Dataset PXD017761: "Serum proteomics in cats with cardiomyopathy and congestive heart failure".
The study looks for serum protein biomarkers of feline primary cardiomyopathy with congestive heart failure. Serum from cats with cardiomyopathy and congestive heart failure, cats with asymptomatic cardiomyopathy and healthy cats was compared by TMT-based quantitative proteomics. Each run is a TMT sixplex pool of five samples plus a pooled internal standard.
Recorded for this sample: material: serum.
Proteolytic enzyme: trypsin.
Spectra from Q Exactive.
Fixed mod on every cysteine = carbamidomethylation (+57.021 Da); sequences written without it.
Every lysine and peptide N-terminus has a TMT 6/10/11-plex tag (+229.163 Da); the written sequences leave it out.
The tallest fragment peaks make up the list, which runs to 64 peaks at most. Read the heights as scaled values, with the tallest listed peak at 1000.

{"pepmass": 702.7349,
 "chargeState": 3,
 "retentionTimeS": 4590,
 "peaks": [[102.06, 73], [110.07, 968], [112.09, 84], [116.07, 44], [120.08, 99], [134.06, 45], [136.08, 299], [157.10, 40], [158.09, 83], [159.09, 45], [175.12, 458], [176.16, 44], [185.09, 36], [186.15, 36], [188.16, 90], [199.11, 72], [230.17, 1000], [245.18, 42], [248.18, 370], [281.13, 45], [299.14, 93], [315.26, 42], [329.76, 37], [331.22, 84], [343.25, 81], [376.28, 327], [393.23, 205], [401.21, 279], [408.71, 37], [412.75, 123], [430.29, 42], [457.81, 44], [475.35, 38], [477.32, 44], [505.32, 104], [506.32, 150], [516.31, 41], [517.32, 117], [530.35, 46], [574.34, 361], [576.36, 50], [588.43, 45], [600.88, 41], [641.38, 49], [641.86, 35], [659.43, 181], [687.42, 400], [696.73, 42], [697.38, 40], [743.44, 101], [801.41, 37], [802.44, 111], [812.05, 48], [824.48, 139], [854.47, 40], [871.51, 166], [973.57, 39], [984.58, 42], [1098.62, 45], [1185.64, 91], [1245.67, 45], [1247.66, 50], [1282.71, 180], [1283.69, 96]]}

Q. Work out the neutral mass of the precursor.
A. The calculation (m/z − 1.00728) × 3 returns 2105.183 Da.

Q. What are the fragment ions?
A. 175.12 -> y1, 516.31 -> y4, 743.44 -> y6, 871.51 -> y7, 984.58 -> y8, 1098.62 -> y9, 1185.64 -> y10, 1282.71 -> y11, 641.86 -> y11++, 331.22 -> b1, 430.29 -> b2, 517.32 -> b3, 574.34 -> b4, 687.42 -> b5, 824.48 -> b6, 412.75 -> b6++, 158.09 -> y1-NH3, 854.47 -> y7-NH3, 659.43 -> a5, 696.73 -> prec-H2O+++, 157.10 -> internal PS-CO, 185.09 -> internal PS, 281.13 -> internal PSN-H2O, 299.14 -> internal PSN, 102.06 -> imm(E), 110.07 -> imm(H), 112.09 -> imm(R-NH3), 230.17 -> cleaved tag

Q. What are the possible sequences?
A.
1. TVSGIHPSNIQNLEVLR	high

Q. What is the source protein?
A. C-X-C motif chemokine (PPBP, A0ABI7X6W7), residues 55 to 71.

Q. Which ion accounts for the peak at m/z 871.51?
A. At m/z 871.51: y7, corresponding to the last 7 residues (QNLEVLR), charge 1+.